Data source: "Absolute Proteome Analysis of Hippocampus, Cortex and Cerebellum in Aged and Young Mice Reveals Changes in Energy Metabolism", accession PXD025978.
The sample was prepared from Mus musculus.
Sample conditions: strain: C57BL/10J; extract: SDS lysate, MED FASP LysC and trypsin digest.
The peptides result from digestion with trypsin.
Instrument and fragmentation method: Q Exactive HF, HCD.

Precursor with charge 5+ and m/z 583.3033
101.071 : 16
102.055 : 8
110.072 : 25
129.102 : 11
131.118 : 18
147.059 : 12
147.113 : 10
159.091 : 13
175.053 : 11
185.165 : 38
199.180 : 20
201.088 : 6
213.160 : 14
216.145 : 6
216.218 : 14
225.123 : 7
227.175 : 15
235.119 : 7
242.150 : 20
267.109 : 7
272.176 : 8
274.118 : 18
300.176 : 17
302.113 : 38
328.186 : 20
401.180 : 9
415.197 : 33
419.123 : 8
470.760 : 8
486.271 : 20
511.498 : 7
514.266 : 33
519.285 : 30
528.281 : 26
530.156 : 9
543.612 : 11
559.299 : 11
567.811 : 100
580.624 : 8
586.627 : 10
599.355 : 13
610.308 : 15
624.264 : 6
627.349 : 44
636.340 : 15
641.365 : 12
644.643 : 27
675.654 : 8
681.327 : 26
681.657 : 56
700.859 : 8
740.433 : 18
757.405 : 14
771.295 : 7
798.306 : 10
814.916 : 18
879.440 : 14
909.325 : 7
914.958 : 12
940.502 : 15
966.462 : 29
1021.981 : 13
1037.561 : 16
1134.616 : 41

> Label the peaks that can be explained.
101.071: immonium Q, 102.055: immonium E, 110.072: immonium H, 129.102: y1-H2O, 147.059: internal CA-CO, 147.113: y1, 159.091: immonium W, 175.053: internal CA, 185.165: a2, 199.180: internal II-CO, 201.088: internal AE, 213.160: b2, 227.175: internal II, 235.119: internal HP, 242.150: internal LQ, 267.109: internal EH, 274.118: internal DW-CO, 302.113: internal DW, 328.186: b3, 401.180: internal VDW, 415.197: internal DWI, 419.123: internal CAED, 470.760: y8++, 486.271: a4, 514.266: b4, 519.285: y9++, 528.281: internal DWII, 543.612: y14+++, 559.299: y4, 567.811: y10++, 586.627: y15+++, 599.355: a5, 610.308: y16+++, 627.349: b5, 636.340: y11++, 644.643: y17+++, 700.859: y12++, 740.433: b6, 757.405: y13++, 814.916: y14++, 879.440: y15++, 914.958: y16++, 940.502: y8, 966.462: y17++, 1021.981: y18-NH3++, 1037.561: y9, 1134.616: y10

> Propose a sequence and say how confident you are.
#1 LVDWIILQCAEDIEHPPPGRAHFQK 99%

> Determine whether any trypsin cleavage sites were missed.
1; cleavage was missed after R20.

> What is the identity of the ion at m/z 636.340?
The peak at m/z 636.340 is assigned to y11++, which represents the last 11 residues (HPPPGRAHFQK), charge 2+.